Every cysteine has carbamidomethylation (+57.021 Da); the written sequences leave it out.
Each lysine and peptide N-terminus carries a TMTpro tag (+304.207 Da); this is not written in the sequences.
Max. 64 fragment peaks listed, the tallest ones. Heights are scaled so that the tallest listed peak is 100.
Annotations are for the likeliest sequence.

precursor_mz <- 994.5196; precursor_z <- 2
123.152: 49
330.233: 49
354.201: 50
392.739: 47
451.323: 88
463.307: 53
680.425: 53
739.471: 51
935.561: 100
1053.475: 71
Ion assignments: 451.323 [y1], 680.425 [y3], 935.561 [y6], 1053.475 [b7], 463.307 [a1]
Best candidate: WSDTSGDPSATQK (confidence 90%)
Calculated monoisotopic mass: 1987.0144 Da; Mass error: +5.2 ppm; Bonds covered: 3 of 12; Species: Mus musculus; Residues whose order the peaks leave open: W1-D7, P8-A10, T11-Q12

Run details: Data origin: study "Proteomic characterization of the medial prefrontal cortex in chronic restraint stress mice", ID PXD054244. The material is from Mus musculus. Proteins were proteolysed with trypsin. MS/MS acquired on Orbitrap Fusion Lumos.